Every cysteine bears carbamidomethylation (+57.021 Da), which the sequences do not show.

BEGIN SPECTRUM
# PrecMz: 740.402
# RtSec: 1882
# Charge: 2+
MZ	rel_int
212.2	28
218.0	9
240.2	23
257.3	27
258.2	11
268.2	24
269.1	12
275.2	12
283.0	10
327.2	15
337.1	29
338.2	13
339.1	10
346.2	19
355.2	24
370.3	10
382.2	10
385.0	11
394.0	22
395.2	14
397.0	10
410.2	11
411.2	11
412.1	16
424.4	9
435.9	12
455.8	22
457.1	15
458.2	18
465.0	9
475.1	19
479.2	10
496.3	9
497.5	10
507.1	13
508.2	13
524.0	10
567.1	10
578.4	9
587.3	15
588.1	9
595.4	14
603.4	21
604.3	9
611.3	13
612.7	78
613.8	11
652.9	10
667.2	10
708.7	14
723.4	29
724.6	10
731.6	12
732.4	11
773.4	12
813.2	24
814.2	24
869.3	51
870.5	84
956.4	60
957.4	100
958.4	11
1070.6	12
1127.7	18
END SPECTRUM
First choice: AANPGISPNALQAGAK, probability 0.99
Calculated monoisotopic mass: 1478.7841 Da
Bonds covered: 8 of 15
Source protein: Putative sporulation-specific glycosylase YdhD (ydhD, O05495)
Species: Bacillus subtilis
Observed mass: 1478.789 Da
What each peak is: y2 = 218.0 | y3 = 275.2 | y4 = 346.2 | y6 = 587.3 | y9 = 869.3 | y10 = 956.4 | y13²⁺ = 612.7 | b5 = 411.2 | b6 = 524.0 | b7 = 611.3 | y5-NH3 = 457.1 | b4-NH3 = 337.1 | b5-NH3 = 394.0 | b6-NH3 = 507.1 | p-H2O²⁺ = 731.6

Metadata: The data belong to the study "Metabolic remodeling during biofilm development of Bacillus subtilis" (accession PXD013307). Sample: Bacillus subtilis subsp. subtilis NCIB 3610 = ATCC 6051 = DSM 10. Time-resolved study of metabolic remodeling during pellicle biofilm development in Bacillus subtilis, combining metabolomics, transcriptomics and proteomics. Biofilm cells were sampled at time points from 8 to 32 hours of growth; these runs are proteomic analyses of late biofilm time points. The proteins underwent trypsin digestion. The spectra were recorded with HCD fragmentation. Fragment m/z values are accurate only to about 0.5.